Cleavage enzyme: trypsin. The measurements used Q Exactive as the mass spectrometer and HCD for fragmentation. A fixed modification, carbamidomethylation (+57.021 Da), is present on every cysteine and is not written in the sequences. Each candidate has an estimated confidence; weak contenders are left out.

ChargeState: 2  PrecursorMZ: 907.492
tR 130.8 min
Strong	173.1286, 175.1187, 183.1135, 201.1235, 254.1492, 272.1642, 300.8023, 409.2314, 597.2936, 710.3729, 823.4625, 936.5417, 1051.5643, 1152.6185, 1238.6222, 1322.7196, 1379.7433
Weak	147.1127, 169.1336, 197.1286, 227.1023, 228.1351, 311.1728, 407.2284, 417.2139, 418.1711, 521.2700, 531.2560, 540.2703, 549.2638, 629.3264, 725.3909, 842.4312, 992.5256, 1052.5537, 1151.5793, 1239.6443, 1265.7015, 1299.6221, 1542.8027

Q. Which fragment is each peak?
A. 175.12: y(1) +R; 409.23: y(3) +PH; 540.27: y(4) +M; 597.29: y(5) +G; 710.37: y(6) +I; 823.46: y(7) +I; 936.54: y(8) +I; 1051.56: y(9) +D; 1152.62: y(10) +T; 1265.70: y(11) +I; 1322.72: y(12) +G; 1379.74: y(13) +G; 1542.80: y(14) +Y; 201.12: b(2) +LS; 272.16: b(3) +A; 549.26: b(6) +YGG; 842.43: y(16)-NH3++; 183.11: b(2)-H2O; 254.15: b(3)-H2O; 417.21: b(4)-H2O; 531.26: b(6)-H2O; 173.13: a(2); 521.27: a(6); 228.14: internal GGI

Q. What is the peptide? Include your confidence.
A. LSAYGGITDIIIGMPHR (prob. 0.90)

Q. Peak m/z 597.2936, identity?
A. The peak at m/z 597.2936 is y(5): the last 5 residues (GMPHR), charge 1+.

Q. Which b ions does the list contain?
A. b2, b3 and b6.

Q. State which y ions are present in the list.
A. y1, y3, y4, y5, y6, y7, y8, y9, y10, y11, y12, y13 and y14.

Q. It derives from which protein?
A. 2-oxoadipate dehydrogenase complex component E1 (Dhtkd1, Q4KLP0), residues 208 to 224 (not unique: other genes encoding it, 1).